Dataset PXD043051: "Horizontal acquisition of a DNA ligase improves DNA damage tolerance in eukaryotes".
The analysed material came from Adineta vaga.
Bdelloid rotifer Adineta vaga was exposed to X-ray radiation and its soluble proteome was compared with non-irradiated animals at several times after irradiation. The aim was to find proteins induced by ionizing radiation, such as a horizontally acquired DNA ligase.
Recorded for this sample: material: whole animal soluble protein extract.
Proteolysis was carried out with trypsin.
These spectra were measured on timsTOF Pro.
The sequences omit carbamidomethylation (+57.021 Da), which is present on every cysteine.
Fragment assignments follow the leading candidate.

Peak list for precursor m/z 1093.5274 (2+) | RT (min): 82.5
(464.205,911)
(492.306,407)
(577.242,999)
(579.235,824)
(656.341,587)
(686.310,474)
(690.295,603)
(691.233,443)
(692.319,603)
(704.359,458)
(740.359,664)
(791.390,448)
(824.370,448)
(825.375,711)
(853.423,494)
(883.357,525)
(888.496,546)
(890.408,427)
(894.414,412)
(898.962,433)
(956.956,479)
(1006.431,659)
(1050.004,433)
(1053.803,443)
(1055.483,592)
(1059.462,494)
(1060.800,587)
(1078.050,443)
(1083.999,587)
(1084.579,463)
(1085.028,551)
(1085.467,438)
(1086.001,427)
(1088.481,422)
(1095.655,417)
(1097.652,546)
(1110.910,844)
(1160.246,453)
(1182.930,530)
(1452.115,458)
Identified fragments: nothing assigned
Best match: no reliable match
Measured neutral mass: 2185.040 Da